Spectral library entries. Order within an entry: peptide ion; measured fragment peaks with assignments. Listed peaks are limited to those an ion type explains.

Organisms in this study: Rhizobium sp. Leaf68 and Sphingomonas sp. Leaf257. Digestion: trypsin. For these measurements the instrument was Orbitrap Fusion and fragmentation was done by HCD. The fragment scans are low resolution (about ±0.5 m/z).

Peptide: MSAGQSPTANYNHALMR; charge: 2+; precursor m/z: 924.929
175.1 ... 28 = y1; 272.1 ... 27 = b3-H2O; 306.2 ... 22 = y2; 419.2 ... 21 = y3
475.2 ... 17 = b5; 490.2 ... 37 = y4; 491.1 ... 15 = y4 isotope; 545.4 ... 26 = y9++
562.2 ... 20 = b6; 627.3 ... 28 = y5; 644.6 ... 100 = y11++; 688.0 ... 51 = y12++
741.4 ... 17 = y6; 780.6 ... 32 = y14++; 816.1 ... 48 = y15++; 904.4 ... 19 = y7
916.7 ... 64 = p-NH3++; 1018.5 ... 36 = y8; 1089.5 ... 18 = y9
Confidence: confident, 99%

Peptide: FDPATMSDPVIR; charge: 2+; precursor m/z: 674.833
175.1 ... 18 = y1; 235.1 ... 10 = a2; 263.1 ... 8 = b2; 450.8 ... 9 = y8-H2O++
484.3 ... 83 = y4; 485.2 ... 12 = y4 isotope; 534.9 ... 58 = y10-H2O++; 543.9 ... 100 = y10++
599.3 ... 14 = y5; 686.4 ... 41 = y6; 687.3 ... 10 = y6 isotope; 817.4 ... 45 = y7
818.5 ... 11 = y7 isotope; 918.5 ... 70 = y8; 919.5 ... 15 = y8 isotope; 989.5 ... 22 = y9
1086.6 ... 10 = y10
Confidence: confident, 99%

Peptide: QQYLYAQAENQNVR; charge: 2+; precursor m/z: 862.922
136.1 ... 25 = Y immonium; 175.1 ... 10 = y1; 239.1 ... 20 = b2-H2O; 240.1 ... 23 = b2-NH3
257.2 ... 24 = b2; 274.2 ... 6 = y2; 388.3 ... 9 = y3; 402.2 ... 17 = b3-H2O
403.2 ... 79 = b3-NH3; 404.2 ... 8 = b3-NH3 isotope; 420.2 ... 22 = b3; 515.4 ... 19 = y9++ or b4-H2O
516.3 ... 40 = y4; 517.3 ... 8 = y4 isotope; 533.3 ... 7 = b4; 630.4 ... 20 = y5
678.3 ... 7 = b5-H2O; 679.3 ... 13 = b5-NH3; 750.4 ... 6 = b6-NH3; 759.4 ... 20 = y6
760.4 ... 6 = y6 isotope; 830.5 ... 41 = y7; 831.5 ... 12 = y7 isotope; 854.2 ... 100 = p-H2O++
941.4 ... 6 = y8-NH3; 958.5 ... 28 = y8; 959.5 ... 8 = y8 isotope; 1029.5 ... 47 = y9
1030.5 ... 15 = y9 isotope; 1468.7 ... 5 = y12
Confidence: confident, 99%